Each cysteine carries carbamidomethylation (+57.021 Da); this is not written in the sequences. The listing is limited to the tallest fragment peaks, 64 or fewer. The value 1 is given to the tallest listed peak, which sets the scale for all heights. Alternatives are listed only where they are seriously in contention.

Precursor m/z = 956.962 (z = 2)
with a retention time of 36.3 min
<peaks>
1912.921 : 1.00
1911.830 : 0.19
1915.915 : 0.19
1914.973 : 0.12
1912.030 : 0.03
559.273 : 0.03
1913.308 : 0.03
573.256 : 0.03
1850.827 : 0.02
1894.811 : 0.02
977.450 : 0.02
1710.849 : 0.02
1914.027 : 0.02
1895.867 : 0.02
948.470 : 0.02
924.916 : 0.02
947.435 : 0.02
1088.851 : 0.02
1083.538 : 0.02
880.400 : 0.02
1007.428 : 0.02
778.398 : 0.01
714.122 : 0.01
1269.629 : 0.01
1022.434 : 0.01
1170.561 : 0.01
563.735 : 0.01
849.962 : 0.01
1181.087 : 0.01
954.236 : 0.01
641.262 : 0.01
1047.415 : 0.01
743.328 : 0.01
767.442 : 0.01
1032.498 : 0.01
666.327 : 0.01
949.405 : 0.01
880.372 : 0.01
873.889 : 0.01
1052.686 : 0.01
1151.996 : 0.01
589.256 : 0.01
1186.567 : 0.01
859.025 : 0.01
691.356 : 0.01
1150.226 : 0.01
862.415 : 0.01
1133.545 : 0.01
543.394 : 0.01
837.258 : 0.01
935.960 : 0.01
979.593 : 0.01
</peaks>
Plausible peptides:
  SDEQIKEFGTPELYEK | 90%
Modified residues: none
Molecular formula: C85H129N19O31
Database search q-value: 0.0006
Precursor neutral mass: 1911.909 Da
Explained peaks:
mz,ion
778.398,y6
1083.538,y9
1710.849,y14
573.256,b5
977.450,b8
862.415,y7-NH3
559.273,b10-H2O++
1912.921,p

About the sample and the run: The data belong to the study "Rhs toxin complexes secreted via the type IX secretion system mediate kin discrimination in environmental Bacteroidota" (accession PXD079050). Taxonomy: Chryseobacterium nematophagum. The sample: material: culture supernatant (secreted proteins); time: overnight culture; extract: TCA precipitation. Digestion of the proteins employed trypsin. Spectra from timsTOF HT.